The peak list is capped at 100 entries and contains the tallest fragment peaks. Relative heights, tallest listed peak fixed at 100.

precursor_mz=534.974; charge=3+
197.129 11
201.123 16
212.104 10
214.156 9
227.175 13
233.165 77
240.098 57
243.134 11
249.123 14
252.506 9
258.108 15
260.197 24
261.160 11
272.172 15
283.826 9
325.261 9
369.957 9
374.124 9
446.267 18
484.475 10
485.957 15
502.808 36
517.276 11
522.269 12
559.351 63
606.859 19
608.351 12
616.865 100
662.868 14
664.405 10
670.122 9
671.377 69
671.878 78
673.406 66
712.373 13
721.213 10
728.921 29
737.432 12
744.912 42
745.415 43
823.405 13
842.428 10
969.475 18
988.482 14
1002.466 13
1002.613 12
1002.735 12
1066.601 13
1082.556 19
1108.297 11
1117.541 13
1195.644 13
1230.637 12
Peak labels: y2 +PR at 272.172, y5 +VHR at 664.405, y7^2 +NI at 446.267, y8^2 +L at 502.808, y9^2 +L at 559.351, y10^2 +D at 616.865, y11^2 +L at 673.406, y12^2 +Q at 737.432, b2 +[+42.0106]-SQ at 258.108, y10-NH3^2 at 608.351, y12-NH3^2 at 728.921, b2-H2O at 240.098
Call: [+42.0106]-SQLDLLNIVHRPR
Est. probability: 99%
Modified residues: acetylation on the N-terminus | Chemical formula: C70H119N23O20 | Theoretical neutral mass: 1601.9002 Da | Bond coverage: 8 of 12 | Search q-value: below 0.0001 | Source protein: Delta-aminolevulinic acid dehydratase (hemB, Q8KCJ0) | Position in protein: 2-14 | Observed mass: 1601.900 Da

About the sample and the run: The sample was obtained from Chlorobaculum tepidum TLS. Experimental condition: material: whole cell lysate; time: 40 hours post incubation. Protease for the digest: trypsin. The fragments were produced by HCD.